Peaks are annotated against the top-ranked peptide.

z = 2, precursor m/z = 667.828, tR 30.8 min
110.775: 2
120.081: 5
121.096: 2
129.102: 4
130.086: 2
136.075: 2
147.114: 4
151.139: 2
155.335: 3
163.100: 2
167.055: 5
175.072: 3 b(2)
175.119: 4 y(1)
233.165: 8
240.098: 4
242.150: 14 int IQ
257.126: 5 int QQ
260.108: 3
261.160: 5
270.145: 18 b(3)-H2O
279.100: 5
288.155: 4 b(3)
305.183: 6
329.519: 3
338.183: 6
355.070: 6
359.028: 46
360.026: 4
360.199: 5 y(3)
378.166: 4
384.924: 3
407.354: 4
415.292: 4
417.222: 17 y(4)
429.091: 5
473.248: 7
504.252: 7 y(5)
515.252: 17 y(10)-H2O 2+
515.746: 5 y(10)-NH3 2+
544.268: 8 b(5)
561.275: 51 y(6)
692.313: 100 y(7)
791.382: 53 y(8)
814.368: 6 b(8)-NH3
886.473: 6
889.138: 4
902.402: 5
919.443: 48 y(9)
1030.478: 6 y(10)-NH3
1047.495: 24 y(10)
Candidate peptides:
- SSIQQVMGSGGQR | confident, 99%
Modifications: none
Bond coverage: 10 of 12
Protein: GA-binding protein subunit beta-2 (GABPB2, Q8TAK5)
Protein positions: 259-271
Taxon: Homo sapiens
Precursor neutral mass: 1333.641 Da
Stretches of unproven order: G11-Q12

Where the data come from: Origin (species): Homo sapiens. Method used for fragmentation: HCD.